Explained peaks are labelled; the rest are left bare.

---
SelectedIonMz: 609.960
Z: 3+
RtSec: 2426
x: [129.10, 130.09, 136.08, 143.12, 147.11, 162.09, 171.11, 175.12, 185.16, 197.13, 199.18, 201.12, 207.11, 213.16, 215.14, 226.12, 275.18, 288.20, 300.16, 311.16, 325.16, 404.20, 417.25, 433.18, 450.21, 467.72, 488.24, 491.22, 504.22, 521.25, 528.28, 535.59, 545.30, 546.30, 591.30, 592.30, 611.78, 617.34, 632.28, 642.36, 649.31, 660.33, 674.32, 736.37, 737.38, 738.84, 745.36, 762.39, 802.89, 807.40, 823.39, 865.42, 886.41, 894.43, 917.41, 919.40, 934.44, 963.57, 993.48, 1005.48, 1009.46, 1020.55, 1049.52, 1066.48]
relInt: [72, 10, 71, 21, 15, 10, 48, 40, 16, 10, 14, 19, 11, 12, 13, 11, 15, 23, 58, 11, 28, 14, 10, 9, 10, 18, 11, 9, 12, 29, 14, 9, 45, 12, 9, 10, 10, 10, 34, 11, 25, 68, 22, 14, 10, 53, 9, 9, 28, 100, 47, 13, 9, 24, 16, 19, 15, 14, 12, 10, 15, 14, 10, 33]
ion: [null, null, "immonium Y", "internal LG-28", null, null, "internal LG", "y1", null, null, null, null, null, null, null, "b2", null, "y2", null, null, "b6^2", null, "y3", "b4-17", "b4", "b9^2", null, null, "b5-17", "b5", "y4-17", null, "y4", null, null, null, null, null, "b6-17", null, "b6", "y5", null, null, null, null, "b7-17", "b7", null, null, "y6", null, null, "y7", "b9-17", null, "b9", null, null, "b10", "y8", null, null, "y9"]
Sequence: (+26)-QASHAQLGDAYDQEIR
Reliability: favoured
Measured neutral mass: 1826.858 Da

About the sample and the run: Species listed for the study: Homo sapiens and Mus musculus. Sample details: strain: hiPSC-derived induced neurons; material: induced neurons; time: 3 weeks; extract: postsynaptic density fraction. Protein cleavage by trypsin. The measurements used Q Exactive as the mass spectrometer and HCD for fragmentation.